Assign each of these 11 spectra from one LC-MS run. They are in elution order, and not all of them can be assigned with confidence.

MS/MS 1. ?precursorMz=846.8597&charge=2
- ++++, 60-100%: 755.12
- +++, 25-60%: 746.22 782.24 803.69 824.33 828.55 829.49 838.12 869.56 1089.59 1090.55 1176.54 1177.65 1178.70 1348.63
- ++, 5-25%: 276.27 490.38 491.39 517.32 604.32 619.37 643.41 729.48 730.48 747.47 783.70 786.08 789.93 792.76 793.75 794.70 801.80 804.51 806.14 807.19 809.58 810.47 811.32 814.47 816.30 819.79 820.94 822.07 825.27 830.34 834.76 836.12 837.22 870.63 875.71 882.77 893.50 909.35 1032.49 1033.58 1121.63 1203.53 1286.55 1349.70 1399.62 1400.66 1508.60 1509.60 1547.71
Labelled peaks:
276.27,y2 +EK
490.38,y4 +TI
619.37,y5 +E
782.24,y6 +Y
869.56,y7 +S
1032.49,y8 +Y
1089.59,y9 +G
1176.54,y10 +S
1348.63,y11 +D[Carbamidomethyl]
1508.60,y12 +C[Carbamidomethyl]
755.12,y12++
803.69,y13++ +P
604.32,b5
824.33,b7 +GY
1203.53,b10 +SYE
1286.55,b11-H2O
1399.62,b12-H2O
838.12,precursor-H2O++
825.27,b7 isotope
870.63,y7 isotope
1033.58,y8 isotope
1090.55,y9 isotope
1177.65,y10 isotope
1349.70,y11 isotope
1400.66,b12-H2O isotope
1509.60,y12 isotope
Peptide: SPC[Carbamidomethyl]D[Carbamidomethyl]SGYSYETIEK
Confidence in the match: 90%
Modified residues: carbamidomethylation on C3 and carbamidomethylation on D4
Formula: C71H105N17O29S
Calculated mass: 1691.6985 Da
Bonds covered: 11 of 13
Protein: Microtubule-associated protein 1B (Map1b, P14873)
Position in protein: 1911-1924
Neutral mass: 1691.705 Da

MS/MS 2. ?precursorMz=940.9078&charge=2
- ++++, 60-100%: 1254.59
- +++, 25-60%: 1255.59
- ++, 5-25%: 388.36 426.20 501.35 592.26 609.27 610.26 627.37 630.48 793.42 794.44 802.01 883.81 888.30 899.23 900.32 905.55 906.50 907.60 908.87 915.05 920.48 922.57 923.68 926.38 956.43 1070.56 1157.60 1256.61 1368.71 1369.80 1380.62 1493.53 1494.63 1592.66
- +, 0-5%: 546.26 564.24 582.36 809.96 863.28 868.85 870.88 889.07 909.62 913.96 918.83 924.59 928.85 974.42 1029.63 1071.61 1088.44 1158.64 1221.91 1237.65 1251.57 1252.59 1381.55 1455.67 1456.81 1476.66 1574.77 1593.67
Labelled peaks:
388.36,y3 +VNR
501.35,y4 +I
630.48,y5 +E
793.42,y6 +Y
907.60,y7 +N
1157.60,y9 +SY
1254.59,y10 +P
1368.71,y11 +N
1455.67,y12 +S
802.01,y13++ +M[Oxidation]
883.81,y14++ +Y
426.20,b3 +N[Deamidated]YM[Oxidation]
627.37,b5 +SN
974.42,b8 +PSY
1088.44,b9 +N
1251.57,b10 +Y
1380.62,b11 +E
1493.53,b12 +I
1592.66,b13 +V
1237.65,y10-NH3
609.27,b5-H2O
956.43,b8-H2O
1476.66,b12-NH3
1574.77,b13-H2O
1158.64,y9 isotope
1252.59,b10 isotope
1255.59,y10 isotope
1369.80,y11 isotope
1381.55,b11 isotope
1456.81,y12 isotope
1494.63,b12 isotope
1593.67,b13 isotope
Peptide: N[Deamidated]YM[Oxidation]SNPSYNYEIVNR
Confidence in the match: 85%
Other possibilities: NYM[Oxidation]SN[Deamidated]PSYNYEIVNR (10%)
Modified residues: deamidation on N1 and oxidation on M3
Formula: C81H117N21O29S
Calculated mass: 1879.8047 Da
Bonds covered: 12 of 14
Protein: Cytoplasmic dynein 1 heavy chain 1 (Dync1h1, Q9JHU4)
Position in protein: 3368-3382
Neutral mass: 1879.801 Da

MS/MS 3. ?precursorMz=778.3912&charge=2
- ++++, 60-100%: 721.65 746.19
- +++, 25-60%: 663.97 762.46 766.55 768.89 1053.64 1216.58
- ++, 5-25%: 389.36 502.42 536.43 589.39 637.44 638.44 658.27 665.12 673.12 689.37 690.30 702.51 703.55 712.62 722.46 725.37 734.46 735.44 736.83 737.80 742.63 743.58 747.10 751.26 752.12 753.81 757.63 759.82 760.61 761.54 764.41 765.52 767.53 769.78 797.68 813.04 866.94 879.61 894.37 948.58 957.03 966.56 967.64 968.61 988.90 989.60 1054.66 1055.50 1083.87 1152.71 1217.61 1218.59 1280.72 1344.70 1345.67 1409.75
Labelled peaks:
389.36,y3 +LEK
536.43,y4 +M[Oxidation]
637.44,y5 +T
766.55,y6 +E
879.61,y7 +L
966.56,y8 +S
1053.64,y9 +S
1216.58,y10 +Y
1344.70,y11 +Q
673.12,y11++
721.65,y12++ +P
502.42,b4
589.39,b5 +S
948.58,y8-H2O
663.97,y11-H2O++
712.62,y12-H2O++
761.54,a7
768.89,precursor-H2O++
638.44,y5 isotope
767.53,y6 isotope
967.64,y8 isotope
1054.66,y9 isotope
1217.61,y10 isotope
1345.67,y11 isotope
Peptide: LPQYSSLETM[Oxidation]LEK as its M+1 isotope
Confidence in the match: 99%
Modified residues: oxidation on M10
Formula: C68H111N15O24S
Calculated mass: 1553.7647 Da
Bonds covered: 10 of 12
Protein: HECT domain E3 ubiquitin protein ligase 4 (Hectd4, E9Q2E4)
Position in protein: 4392-4404
Neutral mass: 1554.768 Da (M+1 peak)

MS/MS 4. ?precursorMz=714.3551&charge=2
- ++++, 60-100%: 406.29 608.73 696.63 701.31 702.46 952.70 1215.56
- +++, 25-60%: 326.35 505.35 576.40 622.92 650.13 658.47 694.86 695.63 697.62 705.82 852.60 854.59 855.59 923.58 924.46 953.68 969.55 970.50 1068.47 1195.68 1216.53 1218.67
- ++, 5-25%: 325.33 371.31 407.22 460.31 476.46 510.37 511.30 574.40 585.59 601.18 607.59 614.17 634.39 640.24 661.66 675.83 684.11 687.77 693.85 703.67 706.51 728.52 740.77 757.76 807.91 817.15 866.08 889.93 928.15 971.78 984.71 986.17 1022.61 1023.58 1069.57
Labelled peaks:
406.29,y3 +GC[Propionamide]R
505.35,y4 +V
576.40,y5 +A
854.59,y7 +DY
969.55,y8 +D
1068.47,y9 +V
1215.56,y10 +F
574.40,b5
852.60,b7 +DY
923.58,b8 +A
1022.61,b9 +V
705.82,precursor-H2O++
407.22,y3 isotope
855.59,y7 isotope
1069.57,y9 isotope
1216.53,y10 isotope
Peptide: VIFVDDYAVGC[Propionamide]R
Confidence in the match: 70%
Other possibilities: none of these (30%)
Neutral mass: 1426.696 Da

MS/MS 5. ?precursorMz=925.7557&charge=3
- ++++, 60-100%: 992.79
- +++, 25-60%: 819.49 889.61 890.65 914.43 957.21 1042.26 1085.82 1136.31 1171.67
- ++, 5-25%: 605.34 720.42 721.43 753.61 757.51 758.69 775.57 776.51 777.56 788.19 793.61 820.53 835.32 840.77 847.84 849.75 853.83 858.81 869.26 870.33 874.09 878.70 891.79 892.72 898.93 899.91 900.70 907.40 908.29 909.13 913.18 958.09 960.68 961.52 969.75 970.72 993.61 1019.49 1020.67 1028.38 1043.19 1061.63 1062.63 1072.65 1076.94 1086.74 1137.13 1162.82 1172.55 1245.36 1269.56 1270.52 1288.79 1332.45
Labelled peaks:
605.34,y6
720.42,y7 +D
819.49,y8 +V
1019.49,y10 +SI
1269.56,y12 +SY
753.61,b14++
878.70,b16++ +SY
1028.38,b19++ +SIV
1085.82,b20++ +D
777.56,b7-H2O
907.40,b8-NH3
1061.63,b10-NH3
913.18,b17-H2O++
969.75,b18-H2O++
721.43,y7 isotope
820.53,y8 isotope
1020.67,y10 isotope
1062.63,b10-NH3 isotope
1270.52,y12 isotope
Peptide: AFAFDKDEGPNAEISYSIVDGNDDGK as its M+1 isotope
Confidence in the match: 45%
Other possibilities: none of these (55%)
Neutral mass: 2774.245 Da (M+1 peak)

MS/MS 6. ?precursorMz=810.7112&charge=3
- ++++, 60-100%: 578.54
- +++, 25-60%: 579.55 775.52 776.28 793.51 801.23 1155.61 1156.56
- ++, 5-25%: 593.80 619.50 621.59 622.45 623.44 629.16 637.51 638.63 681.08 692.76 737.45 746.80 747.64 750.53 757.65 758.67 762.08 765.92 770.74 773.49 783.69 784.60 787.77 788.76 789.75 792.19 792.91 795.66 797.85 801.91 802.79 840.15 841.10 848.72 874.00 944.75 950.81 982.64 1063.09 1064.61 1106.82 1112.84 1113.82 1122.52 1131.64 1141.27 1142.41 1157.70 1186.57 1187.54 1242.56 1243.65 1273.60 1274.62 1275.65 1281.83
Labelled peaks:
1155.61,y11
578.54,y11++
1242.56,y12 +S
1186.57,b10
1273.60,b11 +S
637.51,b11++
1156.56,y11 isotope
1274.62,b11 isotope
Peptide: TSVSVHLM[Oxidation]EWSPDGEYFATAGK as its M+2 isotope
Confidence in the match: 30%
Other possibilities: none of these (70%)
Neutral mass: 2429.112 Da (M+2 peak)

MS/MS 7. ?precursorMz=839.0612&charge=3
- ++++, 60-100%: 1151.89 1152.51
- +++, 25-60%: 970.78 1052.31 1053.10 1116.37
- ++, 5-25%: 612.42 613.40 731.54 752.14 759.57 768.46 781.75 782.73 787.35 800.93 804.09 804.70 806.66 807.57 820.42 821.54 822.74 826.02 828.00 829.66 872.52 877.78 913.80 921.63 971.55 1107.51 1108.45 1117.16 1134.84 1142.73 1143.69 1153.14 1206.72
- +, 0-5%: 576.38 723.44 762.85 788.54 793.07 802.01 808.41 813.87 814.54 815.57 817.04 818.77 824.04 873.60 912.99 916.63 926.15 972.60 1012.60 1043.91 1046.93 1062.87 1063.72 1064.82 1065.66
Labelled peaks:
787.35,y6
1143.69,y9 +PMQ
820.42,y13++
877.78,y14++ +N
970.78,y16++ +N[Deamidated]A
1052.31,y17++ +Y
1116.37,y18++ +Q
1151.89,y19++ +A
576.38,b5
788.54,y6 isotope
Peptide: NVAQYN[Deamidated]ANHPDFPMQIEQLER
Confidence in the match: 50%
Other possibilities: NVAQYNAN[Deamidated]HPDFPMQIEQLER (45%)
Protein: Cytoplasmic dynein 1 heavy chain 1 (Dync1h1, Q9JHU4)
Position in protein: 2466-2486
Neutral mass: 2514.162 Da

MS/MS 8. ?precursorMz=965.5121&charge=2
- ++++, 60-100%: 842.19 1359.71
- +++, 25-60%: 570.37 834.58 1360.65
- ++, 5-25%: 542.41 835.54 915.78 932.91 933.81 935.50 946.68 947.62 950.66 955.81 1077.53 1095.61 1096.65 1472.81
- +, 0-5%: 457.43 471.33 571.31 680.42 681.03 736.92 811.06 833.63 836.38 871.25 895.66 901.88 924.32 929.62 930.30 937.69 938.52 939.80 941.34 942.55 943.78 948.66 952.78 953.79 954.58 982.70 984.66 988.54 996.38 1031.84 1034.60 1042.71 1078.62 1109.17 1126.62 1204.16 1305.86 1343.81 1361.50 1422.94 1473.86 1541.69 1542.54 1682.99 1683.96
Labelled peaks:
834.58,y7
947.62,y8 +I
1034.60,y9 +S
1359.71,y13
680.42,y13++
1472.81,y14 +I
736.92,y14++
1682.99,y16 +PI
842.19,y16++
457.43,b4
570.37,b5 +I
1095.61,b11
1305.86,b13 +PL
929.62,y8-H2O
1077.53,b11-H2O
542.41,a5
954.58,a10
571.31,b5 isotope
835.54,y7 isotope
948.66,y8 isotope
1096.65,b11 isotope
1360.65,y13 isotope
1473.86,y14 isotope
1683.96,y16 isotope
Peptide: M[Oxidation]VPIIPGGNSIPLTFSNR as its M+1 isotope
Confidence in the match: 90%
Modified residues: oxidation on M1
Formula: C86H141N23O25S
Calculated mass: 1928.0190 Da
Bonds covered: 7 of 17
Neutral mass: 1929.010 Da (M+1 peak)

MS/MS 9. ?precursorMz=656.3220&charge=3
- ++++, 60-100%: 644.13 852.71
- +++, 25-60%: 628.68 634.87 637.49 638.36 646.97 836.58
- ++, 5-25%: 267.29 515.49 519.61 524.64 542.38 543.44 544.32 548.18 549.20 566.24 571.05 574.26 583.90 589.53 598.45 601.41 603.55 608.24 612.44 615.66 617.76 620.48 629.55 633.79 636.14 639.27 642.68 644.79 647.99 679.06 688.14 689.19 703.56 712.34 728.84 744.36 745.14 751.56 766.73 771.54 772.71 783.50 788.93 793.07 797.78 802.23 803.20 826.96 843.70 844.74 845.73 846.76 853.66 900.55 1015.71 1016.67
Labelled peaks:
543.44,y5
771.54,y7 +DL
900.55,y8 +E
644.13,y11++ +HSY
688.14,y12++ +S
744.36,y13++ +I
802.23,y14++ +D
852.71,y15++ +T
598.45,b10++
712.34,b12++ +DL
638.36,y6-H2O
793.07,y14-H2O++
574.26,b5-H2O
646.97,b11-H2O++
703.56,b12-H2O++
544.32,y5 isotope
639.27,y6-H2O isotope
772.71,y7 isotope
Peptide: DM[Oxidation]TDISHSYEDLGLLLK as its M+1 isotope
Confidence in the match: 99%
Modified residues: oxidation on M2
Formula: C85H136N20O31S
Calculated mass: 1964.9401 Da
Bonds covered: 8 of 16
Protein: Dystonin (Dst, Q91ZU6)
Position in protein: 4417-4433
Neutral mass: 1965.944 Da (M+1 peak)

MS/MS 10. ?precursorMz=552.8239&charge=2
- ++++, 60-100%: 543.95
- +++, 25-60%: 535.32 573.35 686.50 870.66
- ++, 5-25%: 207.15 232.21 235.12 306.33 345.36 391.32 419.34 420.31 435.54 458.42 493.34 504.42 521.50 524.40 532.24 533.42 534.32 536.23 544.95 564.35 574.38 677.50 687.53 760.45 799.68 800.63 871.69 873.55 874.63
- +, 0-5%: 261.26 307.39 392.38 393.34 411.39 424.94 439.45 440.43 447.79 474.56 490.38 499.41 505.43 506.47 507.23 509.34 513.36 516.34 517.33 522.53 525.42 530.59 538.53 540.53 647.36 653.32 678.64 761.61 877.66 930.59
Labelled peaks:
232.21,y2 +GR
345.36,y3 +L
458.42,y4 +L
573.35,y5 +D
686.50,y6 +I
799.68,y7 +L
870.66,y8 +A
235.12,b2 +YA
306.33,b3 +A
419.34,b4 +L
532.24,b5 +I
647.36,b6 +D
760.45,b7 +L
873.55,b8 +L
930.59,b9 +G
207.15,a2
391.32,a4
504.42,a5
543.95,precursor-H2O++
420.31,b4 isotope
533.42,b5 isotope
574.38,y5 isotope
687.53,y6 isotope
761.61,b7 isotope
800.63,y7 isotope
871.69,y8 isotope
874.63,b8 isotope
Peptide: YAALIDLLGR
Confidence in the match: 99%
Modified residues: none
Formula: C51H85N13O14
Calculated mass: 1103.6339 Da
Bonds covered: 8 of 9
Neutral mass: 1103.633 Da

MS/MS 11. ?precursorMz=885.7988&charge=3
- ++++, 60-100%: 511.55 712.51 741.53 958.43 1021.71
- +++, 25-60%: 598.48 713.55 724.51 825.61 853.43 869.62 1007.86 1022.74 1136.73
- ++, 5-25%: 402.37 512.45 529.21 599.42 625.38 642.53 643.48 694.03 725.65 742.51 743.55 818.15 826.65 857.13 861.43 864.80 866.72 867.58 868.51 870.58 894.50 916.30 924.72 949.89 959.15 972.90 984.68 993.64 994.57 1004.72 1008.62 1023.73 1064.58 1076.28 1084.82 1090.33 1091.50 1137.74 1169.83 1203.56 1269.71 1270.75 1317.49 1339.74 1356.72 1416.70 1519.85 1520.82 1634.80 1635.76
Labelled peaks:
402.37,y3 +LNR
598.48,y5 +PV
712.51,y6 +N
825.61,y7 +L
924.72,y8 +V
1021.71,y9 +P
511.55,y9++
1136.73,y10 +D
694.03,y12++ +SY
958.43,y16++
1007.86,y17++ +V
642.53,b6
741.53,b7 +V
869.62,b8 +Q
984.68,b9 +D
1269.71,b11 +VE[Carbamidomethyl]
1356.72,b12 +S
1519.85,b13 +Y
1634.80,b14 +D
818.15,b14++
866.72,b15++ +P
916.30,b16++ +V
972.90,b17++ +L
1004.72,y9-NH3
625.38,b6-NH3
724.51,b7-NH3
1339.74,b12-NH3
599.42,y5 isotope
643.48,b6 isotope
725.65,b7-NH3 isotope
742.51,b7 isotope
826.65,y7 isotope
870.58,b8 isotope
1022.74,y9 isotope
1137.74,y10 isotope
1270.75,b11 isotope
1520.82,b13 isotope
1635.76,b14 isotope
Peptide: FGNPLLVQDVE[Carbamidomethyl]SYDPVLNPVLNR
Confidence in the match: 45%
Other possibilities: FGNPLLVQD[Carbamidomethyl]VESYDPVLNPVLNR (30%); none of these (25%)
Neutral mass: 2654.375 Da

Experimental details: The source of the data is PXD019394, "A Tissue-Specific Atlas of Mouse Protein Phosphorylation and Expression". The sample originates from Mus musculus. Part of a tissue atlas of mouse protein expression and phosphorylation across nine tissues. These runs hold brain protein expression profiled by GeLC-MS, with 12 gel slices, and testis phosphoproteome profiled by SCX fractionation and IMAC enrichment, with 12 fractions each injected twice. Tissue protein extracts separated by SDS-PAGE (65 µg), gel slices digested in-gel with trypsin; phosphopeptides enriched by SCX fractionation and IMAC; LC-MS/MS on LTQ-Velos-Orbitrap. The sample: run type: fraction series; material: brain; extract: whole proteome, in-gel tryptic digest; fraction: 1. Proteins were digested with trypsin. The experiment used CID for fragmentation. Expect fragment mass errors of up to 0.5 m/z.